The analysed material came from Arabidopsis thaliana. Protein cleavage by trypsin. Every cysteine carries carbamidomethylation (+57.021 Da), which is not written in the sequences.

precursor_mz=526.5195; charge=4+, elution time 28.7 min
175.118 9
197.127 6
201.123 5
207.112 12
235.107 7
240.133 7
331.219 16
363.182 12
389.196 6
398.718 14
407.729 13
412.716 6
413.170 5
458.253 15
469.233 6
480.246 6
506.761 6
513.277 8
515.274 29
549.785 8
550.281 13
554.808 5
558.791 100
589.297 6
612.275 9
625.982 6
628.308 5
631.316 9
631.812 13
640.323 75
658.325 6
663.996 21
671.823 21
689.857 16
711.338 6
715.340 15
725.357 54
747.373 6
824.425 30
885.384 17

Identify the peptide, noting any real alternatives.
LNREPDVYSNTGPITDRR
Est. probability: 99%

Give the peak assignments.
ion	m/z
y1	175.118
y2	331.219
b6(2+)	363.182
y7(2+)	407.729
b7(2+)	412.716
y8(2+)	458.253
y9-17(2+)	506.761
b4	513.277
y9(2+)	515.274
y10-18(2+)	549.785
y10-17(2+)	550.281
y10(2+)	558.791
y16(3+)	625.982
y11-18(2+)	631.316
y11-17(2+)	631.812
y11(2+)	640.323
y17(3+)	663.996
y12(2+)	689.857
b6	725.357
y13(2+)	747.373
b7	824.425

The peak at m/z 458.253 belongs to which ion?
Ion y8(2+) is the peak at m/z 458.253: the last 8 residues (TGPITDRR), charge 2+.